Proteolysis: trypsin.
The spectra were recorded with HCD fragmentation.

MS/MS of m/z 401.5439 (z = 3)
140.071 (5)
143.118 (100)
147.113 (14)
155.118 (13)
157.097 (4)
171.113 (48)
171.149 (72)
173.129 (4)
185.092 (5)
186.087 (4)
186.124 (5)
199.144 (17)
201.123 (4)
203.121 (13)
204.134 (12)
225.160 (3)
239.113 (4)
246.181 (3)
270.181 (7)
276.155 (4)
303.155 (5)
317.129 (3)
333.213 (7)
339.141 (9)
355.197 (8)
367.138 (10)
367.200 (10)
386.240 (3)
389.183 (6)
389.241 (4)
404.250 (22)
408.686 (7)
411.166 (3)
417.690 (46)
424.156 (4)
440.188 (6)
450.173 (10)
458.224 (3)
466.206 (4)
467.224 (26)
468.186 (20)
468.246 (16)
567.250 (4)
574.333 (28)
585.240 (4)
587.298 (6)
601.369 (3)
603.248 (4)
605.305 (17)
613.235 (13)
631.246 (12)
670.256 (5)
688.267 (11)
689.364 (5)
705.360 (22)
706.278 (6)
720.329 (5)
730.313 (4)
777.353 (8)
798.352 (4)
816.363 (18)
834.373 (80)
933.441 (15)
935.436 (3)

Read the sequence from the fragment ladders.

Precursor neutral mass is 1201.610 Da (m/z 401.5439, charge state 3+).

y ladder from the C-terminus, baseline water + proton = 19.018:
y1 147.113: +128.095 = K
y2 204.134: +57.021 = G
y3 367.200: +163.066 = Y
y4 468.246: +101.046 = T
y5 605.305: +137.059 = H
y6 720.329: +115.024 = D
y7 777.353: +57.024 = G
y8 834.373: +57.020 = G
y9 933.441: +99.068 = V
Going from the last y ion to the whole peptide (MH+): 269.18 = a gap, perhaps L/I + R

b ions, from the N-terminus, starting at a proton (1.007):
b2 171.113: +170.106 = a gap, perhaps A + V, or G + L/I
b3 270.181: +99.068 = V

Reading, N- to C-terminus: <170.106>VVGGDHTYGK (unresolved stretches are given as masses).

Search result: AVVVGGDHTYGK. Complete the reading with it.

170.106 = AV (calculated 170.106)
The peptide's calculated mass is 1201.609 Da.

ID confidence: 99%
What each peak is:
| m/z | ion |
|---|---|
| 143.118 | a2 |
| 147.113 | y1 |
| 157.097 | internal VG |
| 171.113 | b2 |
| 171.149 | internal VV-28 |
| 186.124 | y2-18 |
| 199.144 | internal VV |
| 204.134 | y2 |
| 239.113 | internal HT |
| 270.181 | b3 |
| 303.155 | y5^2 |
| 367.138 | internal GGDH |
| 367.200 | y3 |
| 389.183 | y7^2 |
| 408.686 | y8-18^2 |
| 417.690 | y8^2 |
| 458.224 | y9-18^2 |
| 467.224 | y9^2 |
| 468.246 | y4 |
| 587.298 | y5-18 |
| 605.305 | y5 |
| 720.329 | y6 |
| 777.353 | y7 |
| 816.363 | y8-18 |
| 834.373 | y8 |
| 933.441 | y9 |